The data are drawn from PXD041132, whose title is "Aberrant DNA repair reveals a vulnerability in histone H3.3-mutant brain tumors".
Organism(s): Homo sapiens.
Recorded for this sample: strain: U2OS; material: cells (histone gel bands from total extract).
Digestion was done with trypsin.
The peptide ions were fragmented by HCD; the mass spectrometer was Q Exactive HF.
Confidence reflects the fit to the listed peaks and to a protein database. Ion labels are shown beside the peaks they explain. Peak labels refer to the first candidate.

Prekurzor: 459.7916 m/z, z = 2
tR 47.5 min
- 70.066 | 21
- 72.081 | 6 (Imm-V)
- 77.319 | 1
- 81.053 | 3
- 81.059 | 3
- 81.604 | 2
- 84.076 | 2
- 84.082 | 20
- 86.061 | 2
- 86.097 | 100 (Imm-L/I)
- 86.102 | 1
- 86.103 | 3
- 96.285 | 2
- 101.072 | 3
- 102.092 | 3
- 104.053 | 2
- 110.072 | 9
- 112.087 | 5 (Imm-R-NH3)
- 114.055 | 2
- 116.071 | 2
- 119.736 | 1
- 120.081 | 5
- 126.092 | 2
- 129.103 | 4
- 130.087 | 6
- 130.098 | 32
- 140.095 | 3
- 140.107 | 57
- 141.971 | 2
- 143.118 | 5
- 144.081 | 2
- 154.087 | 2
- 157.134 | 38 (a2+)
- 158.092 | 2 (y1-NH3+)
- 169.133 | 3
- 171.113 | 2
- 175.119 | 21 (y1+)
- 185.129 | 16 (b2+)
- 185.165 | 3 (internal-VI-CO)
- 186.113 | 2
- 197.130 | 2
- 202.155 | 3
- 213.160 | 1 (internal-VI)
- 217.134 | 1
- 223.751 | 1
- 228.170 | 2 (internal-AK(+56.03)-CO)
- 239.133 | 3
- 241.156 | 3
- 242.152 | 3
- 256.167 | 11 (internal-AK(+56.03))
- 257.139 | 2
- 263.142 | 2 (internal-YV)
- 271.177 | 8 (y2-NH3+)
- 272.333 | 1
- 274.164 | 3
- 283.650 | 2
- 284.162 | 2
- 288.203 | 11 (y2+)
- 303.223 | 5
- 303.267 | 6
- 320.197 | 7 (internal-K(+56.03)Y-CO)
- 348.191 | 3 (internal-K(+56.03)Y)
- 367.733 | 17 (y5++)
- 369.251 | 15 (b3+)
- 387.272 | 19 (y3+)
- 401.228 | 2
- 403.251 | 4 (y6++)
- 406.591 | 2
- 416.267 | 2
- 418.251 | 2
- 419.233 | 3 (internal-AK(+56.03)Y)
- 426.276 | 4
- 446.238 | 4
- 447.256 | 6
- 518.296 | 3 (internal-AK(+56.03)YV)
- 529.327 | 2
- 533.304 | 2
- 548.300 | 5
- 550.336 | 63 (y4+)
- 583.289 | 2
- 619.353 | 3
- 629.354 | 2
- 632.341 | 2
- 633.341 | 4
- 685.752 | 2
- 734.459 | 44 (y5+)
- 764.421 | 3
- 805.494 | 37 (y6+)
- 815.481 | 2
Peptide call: LAK(+56.03)YVIR
P(correct): 90%
Modified residues: propionylation on K3
Theoretical neutral mass: 917.5698 Da
Mass error: -1.3 ppm
Share of listed intensity explained: 60%
Bond coverage: 6 of 6
From protein: General transcription factor IIE subunit 1 (GTF2E1, P29083)
Residues: 17-23
Neutral mass: 917.569 Da
Order not shown by the fragments: none